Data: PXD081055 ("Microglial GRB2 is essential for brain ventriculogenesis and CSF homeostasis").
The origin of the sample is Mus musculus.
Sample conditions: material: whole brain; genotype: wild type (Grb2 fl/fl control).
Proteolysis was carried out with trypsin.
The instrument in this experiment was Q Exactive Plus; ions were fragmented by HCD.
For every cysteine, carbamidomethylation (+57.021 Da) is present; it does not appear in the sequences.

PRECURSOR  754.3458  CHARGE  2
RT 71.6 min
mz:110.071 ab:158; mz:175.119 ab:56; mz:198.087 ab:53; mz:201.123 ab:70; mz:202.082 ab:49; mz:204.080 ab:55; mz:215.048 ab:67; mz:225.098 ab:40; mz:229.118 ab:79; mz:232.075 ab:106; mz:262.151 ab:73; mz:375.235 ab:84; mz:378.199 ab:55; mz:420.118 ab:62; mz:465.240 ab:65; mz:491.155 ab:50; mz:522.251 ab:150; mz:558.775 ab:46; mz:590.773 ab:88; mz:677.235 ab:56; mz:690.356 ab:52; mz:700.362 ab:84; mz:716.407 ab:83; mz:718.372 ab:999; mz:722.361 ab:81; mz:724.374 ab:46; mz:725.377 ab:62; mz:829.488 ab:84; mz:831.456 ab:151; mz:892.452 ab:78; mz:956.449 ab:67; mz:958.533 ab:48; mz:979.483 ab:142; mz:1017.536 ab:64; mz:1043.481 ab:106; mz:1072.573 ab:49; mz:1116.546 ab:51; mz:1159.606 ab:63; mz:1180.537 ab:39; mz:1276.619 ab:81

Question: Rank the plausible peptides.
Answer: ACGSDWIPVGSSGSK (confident, 99%)

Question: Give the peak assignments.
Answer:
204.080  a2
232.075  b2
378.199  y4
420.118  int(CGSD)
491.155  b5
522.251  y6
677.235  b6
700.362  y8-H2O
718.372  y8
831.456  y9
1017.536  y10
1276.619  y13

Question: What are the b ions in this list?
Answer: b2, b5 and b6.

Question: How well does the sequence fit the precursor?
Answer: From the calculated m/z, 754.3459, an error of -0.2 ppm follows.

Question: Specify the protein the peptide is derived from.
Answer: Neurochondrin (Ncdn, Q9Z0E0), residues 291 to 305.